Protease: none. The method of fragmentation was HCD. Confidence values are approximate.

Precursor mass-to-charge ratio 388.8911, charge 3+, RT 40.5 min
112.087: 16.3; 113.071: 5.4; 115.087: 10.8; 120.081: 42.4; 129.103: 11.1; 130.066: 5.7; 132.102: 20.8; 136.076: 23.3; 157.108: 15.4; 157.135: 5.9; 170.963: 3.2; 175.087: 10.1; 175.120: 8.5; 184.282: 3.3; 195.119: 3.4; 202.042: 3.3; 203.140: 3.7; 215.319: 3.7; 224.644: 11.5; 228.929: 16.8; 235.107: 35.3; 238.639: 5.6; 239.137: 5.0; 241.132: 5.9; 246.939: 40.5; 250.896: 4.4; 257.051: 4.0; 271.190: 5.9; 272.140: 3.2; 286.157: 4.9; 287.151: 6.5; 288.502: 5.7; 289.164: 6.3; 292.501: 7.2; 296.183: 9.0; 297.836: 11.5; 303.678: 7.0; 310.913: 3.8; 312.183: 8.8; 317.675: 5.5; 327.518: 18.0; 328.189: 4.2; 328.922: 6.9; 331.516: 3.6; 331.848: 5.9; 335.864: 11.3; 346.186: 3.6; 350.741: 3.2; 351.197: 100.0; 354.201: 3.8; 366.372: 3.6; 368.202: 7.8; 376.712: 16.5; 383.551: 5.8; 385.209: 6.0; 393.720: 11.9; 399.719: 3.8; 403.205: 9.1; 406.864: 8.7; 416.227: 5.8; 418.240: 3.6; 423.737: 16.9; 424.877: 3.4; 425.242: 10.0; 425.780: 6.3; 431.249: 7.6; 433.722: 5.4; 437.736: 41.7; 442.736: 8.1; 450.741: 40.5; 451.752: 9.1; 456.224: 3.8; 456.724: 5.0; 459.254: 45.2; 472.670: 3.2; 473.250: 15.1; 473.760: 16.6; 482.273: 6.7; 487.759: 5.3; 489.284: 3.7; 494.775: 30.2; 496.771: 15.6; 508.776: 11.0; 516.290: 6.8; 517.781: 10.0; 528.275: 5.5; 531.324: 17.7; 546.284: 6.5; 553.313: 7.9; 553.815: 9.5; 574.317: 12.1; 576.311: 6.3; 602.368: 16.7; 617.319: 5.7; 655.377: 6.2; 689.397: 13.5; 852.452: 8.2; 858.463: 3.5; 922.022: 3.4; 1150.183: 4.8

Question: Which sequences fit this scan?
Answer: RRYSATRAAL [0.99]

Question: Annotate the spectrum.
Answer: R-NH3 immonium (112.087), y1 (132.102), Y immonium (136.076), b2^2+ (157.108), y2 (203.140), b3^2+ (238.639), b2-NH3 (296.183), b5^2+ (317.675), b6^2+ (368.202), internal SATR (416.227), b7-NH3^2+ (437.736), b3-NH3 (459.254), b8-NH3^2+ (473.250), b9-NH3^2+ (508.776), y5 (531.324), b4-NH3 (546.284), y6 (602.368), b5-NH3 (617.319), y7 (689.397), y8 (852.452)

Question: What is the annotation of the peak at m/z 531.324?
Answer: The annotation at m/z 531.324 is y5, which stands for the last 5 residues (TRAAL), charge 1+.

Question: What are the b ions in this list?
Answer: b2, b3, b5 and b6.